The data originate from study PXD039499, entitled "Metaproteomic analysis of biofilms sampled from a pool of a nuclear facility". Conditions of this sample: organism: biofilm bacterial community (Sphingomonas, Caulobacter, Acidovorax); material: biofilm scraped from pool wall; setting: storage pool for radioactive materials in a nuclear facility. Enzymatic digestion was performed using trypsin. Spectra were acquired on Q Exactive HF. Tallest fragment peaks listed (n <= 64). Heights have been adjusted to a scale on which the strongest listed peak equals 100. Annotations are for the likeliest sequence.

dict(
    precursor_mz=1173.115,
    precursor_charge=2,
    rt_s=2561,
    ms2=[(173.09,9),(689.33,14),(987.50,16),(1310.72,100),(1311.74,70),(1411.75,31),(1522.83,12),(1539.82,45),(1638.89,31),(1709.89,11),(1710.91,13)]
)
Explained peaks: 987.50 = y9, 1310.72 = y12, 1411.75 = y13, 1539.82 = y14, 1638.89 = y15, 173.09 = b2, 689.33 = b8-H2O
Top candidate: TAAYAGTAVQTPILTNGQVQNAR
ID confidence: 90%
Modifications: none
Formula: C100H165N31O34
Calculated monoisotopic mass: 2344.2135 Da
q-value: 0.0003
Precursor neutral mass: 2344.215 Da
Residues the ladder does not order: T1-A2, A3-A8, P12-L14, T15-R23